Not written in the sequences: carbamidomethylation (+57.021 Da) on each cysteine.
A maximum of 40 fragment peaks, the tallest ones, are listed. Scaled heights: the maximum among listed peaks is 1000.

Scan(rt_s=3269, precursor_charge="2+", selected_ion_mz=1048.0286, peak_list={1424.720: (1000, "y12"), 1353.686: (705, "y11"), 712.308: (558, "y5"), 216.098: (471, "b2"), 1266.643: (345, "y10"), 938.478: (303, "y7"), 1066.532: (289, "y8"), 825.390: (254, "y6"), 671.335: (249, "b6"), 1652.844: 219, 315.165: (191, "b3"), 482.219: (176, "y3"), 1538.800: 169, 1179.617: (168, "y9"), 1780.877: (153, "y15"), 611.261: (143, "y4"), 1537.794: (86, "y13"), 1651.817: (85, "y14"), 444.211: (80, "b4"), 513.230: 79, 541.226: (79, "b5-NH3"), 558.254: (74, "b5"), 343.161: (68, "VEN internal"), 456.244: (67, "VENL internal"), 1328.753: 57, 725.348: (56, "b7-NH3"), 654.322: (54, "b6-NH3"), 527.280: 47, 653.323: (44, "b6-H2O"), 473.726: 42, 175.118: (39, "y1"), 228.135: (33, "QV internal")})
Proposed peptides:
1. SQVENLASSLQLITECFR: secure
PTMs: only the fixed ones
Explained intensity: 90%
Order taken from the database: S1-Q2, C16-F17

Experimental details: The sample was prepared from Homo sapiens. The sample: run type: fraction series; strain: Hep3B; material: cells; health: hepatocellular carcinoma; method: Q Exactive, data-dependent LC-MS/MS; fraction: fraction 17. The spectra were recorded with HCD fragmentation.